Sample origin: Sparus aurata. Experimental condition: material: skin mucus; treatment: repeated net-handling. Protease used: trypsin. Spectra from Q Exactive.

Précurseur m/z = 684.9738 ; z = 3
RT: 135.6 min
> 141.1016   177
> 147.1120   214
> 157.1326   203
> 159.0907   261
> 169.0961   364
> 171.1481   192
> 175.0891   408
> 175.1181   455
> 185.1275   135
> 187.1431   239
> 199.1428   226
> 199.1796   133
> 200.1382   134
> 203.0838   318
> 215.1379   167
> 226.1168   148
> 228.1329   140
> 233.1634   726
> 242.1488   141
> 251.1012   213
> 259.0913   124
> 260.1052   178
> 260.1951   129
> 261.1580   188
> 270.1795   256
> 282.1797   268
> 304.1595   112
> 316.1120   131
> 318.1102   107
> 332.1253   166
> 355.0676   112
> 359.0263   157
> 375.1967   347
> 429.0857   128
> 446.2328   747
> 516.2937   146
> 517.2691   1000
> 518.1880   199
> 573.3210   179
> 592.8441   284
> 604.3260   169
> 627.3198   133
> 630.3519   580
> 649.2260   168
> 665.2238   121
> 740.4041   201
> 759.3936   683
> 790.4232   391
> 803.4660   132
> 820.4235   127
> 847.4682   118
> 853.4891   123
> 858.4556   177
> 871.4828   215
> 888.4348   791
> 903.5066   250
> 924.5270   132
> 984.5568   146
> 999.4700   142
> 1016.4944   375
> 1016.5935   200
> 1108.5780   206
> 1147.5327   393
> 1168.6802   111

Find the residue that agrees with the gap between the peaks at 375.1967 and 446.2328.
A difference of 71.0361 is observed; it matches alanine (A), residue mass 71.0371.

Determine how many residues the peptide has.
The peptide is 18 residues long.

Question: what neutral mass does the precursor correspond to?
The neutral mass is 2051.900 Da, from (m/z − 1.00728) × 3.

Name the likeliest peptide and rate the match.
AMEADM(+15.99)LQMQEELAAAER
ID confidence: good, 95%

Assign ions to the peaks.
157.1326 LA-28 internal, 175.0891 a2, 175.1181 y1, 185.1275 LA internal, 203.0838 b2, 242.1488 LQ internal, 259.0913 EE internal, 260.1052 QM internal, 304.1595 y2, 316.1120 EAD internal, 332.1253 b3, 375.1967 y3, 446.2328 y4, 517.2691 y5, 518.1880 b5, 630.3519 y6, 665.2238 b6, 759.3936 y7, 888.4348 y8, 999.4700 y9-17, 1016.4944 y9, 1147.5327 y10